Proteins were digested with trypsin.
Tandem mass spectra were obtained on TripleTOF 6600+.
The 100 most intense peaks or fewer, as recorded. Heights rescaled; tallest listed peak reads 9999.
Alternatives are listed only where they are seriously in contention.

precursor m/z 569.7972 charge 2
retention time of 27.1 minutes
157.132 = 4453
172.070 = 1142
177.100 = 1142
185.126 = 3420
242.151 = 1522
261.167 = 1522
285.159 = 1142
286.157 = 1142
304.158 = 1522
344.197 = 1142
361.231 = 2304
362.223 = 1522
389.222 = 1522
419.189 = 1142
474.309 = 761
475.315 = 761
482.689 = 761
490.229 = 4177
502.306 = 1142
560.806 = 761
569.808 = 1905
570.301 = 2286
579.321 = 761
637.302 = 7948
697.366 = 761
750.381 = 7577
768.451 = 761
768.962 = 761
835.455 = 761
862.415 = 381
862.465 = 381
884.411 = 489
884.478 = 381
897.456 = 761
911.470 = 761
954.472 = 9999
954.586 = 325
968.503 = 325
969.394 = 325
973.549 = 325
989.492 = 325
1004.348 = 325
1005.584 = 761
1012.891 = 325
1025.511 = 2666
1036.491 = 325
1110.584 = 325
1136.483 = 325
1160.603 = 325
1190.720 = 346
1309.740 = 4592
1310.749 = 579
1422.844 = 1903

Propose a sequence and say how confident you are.
LAGFLFADER - 0.99

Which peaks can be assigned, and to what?
157.132: a2; 185.126: b2; 242.151: b3; 286.157: y2-H2O; 304.158: y2; 389.222: b4; 419.189: y3; 474.309: a5; 490.229: y4; 502.306: b5; 560.806: p-H2O++; 637.302: y5; 750.381: y6; 835.455: b8; 897.456: y7; 954.472: y8; 1025.511: y9

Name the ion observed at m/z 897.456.
The annotation at m/z 897.456 is y7, which stands for the last 7 residues (FLFADER), charge 1+.

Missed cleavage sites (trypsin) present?
Count: 0.